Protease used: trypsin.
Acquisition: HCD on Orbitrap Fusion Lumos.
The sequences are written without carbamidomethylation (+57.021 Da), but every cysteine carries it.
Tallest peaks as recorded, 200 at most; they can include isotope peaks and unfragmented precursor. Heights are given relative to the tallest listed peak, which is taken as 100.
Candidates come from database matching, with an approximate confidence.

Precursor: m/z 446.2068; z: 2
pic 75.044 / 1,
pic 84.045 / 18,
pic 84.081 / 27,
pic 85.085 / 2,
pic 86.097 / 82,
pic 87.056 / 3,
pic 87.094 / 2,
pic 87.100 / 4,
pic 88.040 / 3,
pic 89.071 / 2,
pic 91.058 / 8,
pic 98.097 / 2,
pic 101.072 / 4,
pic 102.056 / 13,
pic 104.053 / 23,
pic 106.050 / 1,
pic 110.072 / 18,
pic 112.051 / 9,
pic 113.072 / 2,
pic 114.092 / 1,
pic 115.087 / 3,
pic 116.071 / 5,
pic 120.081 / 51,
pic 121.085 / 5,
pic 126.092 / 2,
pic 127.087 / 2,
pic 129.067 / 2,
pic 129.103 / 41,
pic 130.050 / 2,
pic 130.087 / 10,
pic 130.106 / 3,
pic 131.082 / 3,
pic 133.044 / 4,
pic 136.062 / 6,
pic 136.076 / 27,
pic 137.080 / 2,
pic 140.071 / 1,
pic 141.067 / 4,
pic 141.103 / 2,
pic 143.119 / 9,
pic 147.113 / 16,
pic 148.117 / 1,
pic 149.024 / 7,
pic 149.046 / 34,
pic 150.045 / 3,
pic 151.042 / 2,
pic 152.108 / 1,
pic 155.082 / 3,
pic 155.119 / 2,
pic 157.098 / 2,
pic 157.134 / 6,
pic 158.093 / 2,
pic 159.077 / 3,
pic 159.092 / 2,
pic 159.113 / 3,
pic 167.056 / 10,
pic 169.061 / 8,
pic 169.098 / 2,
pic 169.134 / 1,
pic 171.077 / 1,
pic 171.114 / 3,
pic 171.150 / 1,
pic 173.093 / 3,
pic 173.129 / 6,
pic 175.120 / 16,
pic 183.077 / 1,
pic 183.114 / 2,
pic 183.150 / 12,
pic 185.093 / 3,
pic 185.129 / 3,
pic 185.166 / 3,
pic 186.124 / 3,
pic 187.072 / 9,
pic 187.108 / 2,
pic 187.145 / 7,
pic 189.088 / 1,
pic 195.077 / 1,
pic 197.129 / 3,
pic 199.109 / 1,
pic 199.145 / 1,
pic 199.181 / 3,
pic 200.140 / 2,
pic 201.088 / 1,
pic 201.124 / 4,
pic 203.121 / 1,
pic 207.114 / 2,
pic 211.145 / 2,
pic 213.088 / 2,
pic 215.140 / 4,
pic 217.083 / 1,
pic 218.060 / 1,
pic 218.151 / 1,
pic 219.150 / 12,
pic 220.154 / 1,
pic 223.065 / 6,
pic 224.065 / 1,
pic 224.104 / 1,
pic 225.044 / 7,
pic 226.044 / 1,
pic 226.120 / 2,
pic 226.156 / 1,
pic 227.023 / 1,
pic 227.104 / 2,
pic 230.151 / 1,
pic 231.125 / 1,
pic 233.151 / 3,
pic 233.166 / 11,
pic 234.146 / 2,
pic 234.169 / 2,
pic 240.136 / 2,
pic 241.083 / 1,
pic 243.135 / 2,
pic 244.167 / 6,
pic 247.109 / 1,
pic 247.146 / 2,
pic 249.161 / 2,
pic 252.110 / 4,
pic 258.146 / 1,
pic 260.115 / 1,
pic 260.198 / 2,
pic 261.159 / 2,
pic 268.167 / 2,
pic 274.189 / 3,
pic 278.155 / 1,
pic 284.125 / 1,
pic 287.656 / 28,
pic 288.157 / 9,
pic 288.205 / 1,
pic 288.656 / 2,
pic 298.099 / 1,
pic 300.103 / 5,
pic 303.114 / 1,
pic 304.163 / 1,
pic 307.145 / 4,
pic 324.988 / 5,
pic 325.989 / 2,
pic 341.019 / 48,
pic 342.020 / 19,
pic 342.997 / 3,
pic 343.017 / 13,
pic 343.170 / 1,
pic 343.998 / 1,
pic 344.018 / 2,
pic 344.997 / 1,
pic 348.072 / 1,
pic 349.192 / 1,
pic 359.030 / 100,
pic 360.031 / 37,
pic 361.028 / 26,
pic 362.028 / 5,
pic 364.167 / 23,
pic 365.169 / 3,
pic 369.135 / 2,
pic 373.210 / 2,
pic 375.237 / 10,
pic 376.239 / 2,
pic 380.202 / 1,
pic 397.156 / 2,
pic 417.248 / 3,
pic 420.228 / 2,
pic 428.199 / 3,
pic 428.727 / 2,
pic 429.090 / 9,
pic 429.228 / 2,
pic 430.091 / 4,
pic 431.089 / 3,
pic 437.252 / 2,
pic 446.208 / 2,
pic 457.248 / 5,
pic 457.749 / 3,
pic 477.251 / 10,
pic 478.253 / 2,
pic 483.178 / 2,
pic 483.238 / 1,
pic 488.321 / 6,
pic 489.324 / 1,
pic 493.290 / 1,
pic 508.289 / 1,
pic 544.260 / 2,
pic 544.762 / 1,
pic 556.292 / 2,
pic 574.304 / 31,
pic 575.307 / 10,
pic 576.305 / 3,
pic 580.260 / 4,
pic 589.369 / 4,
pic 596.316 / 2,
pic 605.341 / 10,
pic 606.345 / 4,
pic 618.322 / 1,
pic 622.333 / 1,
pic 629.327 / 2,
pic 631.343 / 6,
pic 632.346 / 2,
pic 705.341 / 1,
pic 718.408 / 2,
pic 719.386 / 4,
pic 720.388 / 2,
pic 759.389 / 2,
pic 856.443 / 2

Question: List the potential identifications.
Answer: EGMPIGCK
Confidence in the match: 0.99

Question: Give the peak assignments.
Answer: 84.045 is E-H2O immonium | 84.081 is K-NH3 immonium | 85.085 is K-NH3 immonium iso1 | 86.097 is L/I immonium | 87.100 is L/I immonium iso1 | 102.056 is a1 | 104.053 is M immonium | 129.103 is y1-H2O | 130.087 is y1-NH3 | 130.106 is y1-H2O iso1 | 133.044 is C(cam) immonium | 147.113 is y1 | 148.117 is y1 iso1 | 159.077 is a2 | 169.061 is b2-H2O | 187.072 is b2 | 268.167 is int PIG | 287.656 is y5++ | 288.157 is y5++ iso1 | 288.656 is y5++ iso2 | 300.103 is b3-H2O | 307.145 is y2 | 364.167 is y3 | 365.169 is y3 iso1 | 397.156 is b4-H2O | 428.199 is int PIGC | 446.208 is prec++ | 477.251 is y4 | 478.253 is y4 iso1 | 574.304 is y5 | 575.307 is y5 iso1 | 576.305 is y5 iso2 | 705.341 is y6

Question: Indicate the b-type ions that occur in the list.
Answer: b2.